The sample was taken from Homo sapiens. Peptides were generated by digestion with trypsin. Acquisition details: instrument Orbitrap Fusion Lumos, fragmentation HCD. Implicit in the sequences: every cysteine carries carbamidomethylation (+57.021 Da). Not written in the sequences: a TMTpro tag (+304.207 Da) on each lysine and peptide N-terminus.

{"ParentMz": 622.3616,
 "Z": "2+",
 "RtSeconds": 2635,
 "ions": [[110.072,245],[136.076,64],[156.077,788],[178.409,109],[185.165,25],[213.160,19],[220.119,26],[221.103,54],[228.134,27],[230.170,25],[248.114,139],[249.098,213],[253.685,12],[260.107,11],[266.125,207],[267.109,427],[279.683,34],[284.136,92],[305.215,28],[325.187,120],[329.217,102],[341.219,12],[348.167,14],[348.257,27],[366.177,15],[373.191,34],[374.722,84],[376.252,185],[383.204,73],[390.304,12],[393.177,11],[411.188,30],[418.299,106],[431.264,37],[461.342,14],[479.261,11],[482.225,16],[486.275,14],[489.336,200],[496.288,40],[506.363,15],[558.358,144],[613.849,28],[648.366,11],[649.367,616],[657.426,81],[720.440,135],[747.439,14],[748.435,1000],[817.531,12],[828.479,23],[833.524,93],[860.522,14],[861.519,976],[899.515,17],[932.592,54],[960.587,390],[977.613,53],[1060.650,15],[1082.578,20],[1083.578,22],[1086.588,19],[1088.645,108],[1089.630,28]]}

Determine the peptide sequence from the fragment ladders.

The precursor appears at m/z 622.3616 with charge 2+; its neutral mass is 1242.709 Da.

y ions in order from the C-terminus, measured from water plus a proton (19.018):
y1 156.077: +137.059 = H
y2 284.136: +128.059 = Q
y3 383.204: +99.068 = V
y4 496.288: +113.084 = L/I
Last y -> MH+ (whole peptide): 747.43 = an unassigned stretch

Reading the b ions from the N-terminus, with a proton (1.007) as the start:
b1 376.252: +375.245 = A with the terminal +304.21
b2 489.336: +113.084 = L/I
b3 649.367: +160.031 = C(+57.02)
b4 748.435: +99.068 = V
b5 861.519: +113.084 = L/I
b6 960.587: +99.068 = V
b7 1088.645: +128.058 = Q
Subtracting water and the last b ion from MH+: 137.06 = H

The matched peptide is ALCVLVQH, calculated mass 1242.708 Da. Caveat: nothing in these steps tells L from I.

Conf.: 99%
Fragment annotation: 110.07 = imm. H, 156.08 = y1+, 185.17 = int VL-CO, 213.16 = int VL, 228.13 = int VQ, 260.11 = int CV, 266.13 = y2-H2O+, 267.11 = y2-NH3+, 284.14 = y2+, 305.22 = tag ion, 341.22 = int LVQ, 348.26 = a1+, 366.18 = y3-NH3+, 373.19 = int LCV, 376.25 = b1+, 383.20 = y3+, 461.34 = a2+, 479.26 = y4-NH3+, 486.28 = int LCVL, 489.34 = b2+, 496.29 = y4+, 613.85 = precursor-NH3++, 649.37 = b3+, 720.44 = a4+, 748.44 = b4+, 833.52 = a5+, 861.52 = b5+, 932.59 = a6+, 960.59 = b6+, 1060.65 = a7+, 1088.65 = b7+